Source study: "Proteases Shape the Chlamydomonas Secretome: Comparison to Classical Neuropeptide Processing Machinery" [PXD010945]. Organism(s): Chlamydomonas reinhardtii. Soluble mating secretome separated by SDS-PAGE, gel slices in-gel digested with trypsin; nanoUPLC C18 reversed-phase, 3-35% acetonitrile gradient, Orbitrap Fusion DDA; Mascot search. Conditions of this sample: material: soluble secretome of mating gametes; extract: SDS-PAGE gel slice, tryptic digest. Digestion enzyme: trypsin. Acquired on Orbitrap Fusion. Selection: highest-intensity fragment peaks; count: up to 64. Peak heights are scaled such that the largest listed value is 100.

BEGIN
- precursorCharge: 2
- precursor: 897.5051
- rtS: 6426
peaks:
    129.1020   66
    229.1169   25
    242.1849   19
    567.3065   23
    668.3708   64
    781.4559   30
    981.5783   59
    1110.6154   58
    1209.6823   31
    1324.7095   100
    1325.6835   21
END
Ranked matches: {"EVLKDVETVLGPLPER": 0.90}
Modified residues: none; Molecular formula: C80H136N20O26; Monoisotopic mass: 1792.9935 Da; Precursor error: +1.2 ppm; Intensity explained: 78%; Backbone bonds with an ion: 7 of 15; Taxon: Chlamydomonas reinhardtii; Neutral mass: 1792.996 Da
Peak labels:
- 229.12: b2+
- 242.18: internal LK
- 668.37: y6+
- 781.46: y7+
- 981.58: y9+
- 1110.62: y10+
- 1209.68: y11+
- 1324.71: y12+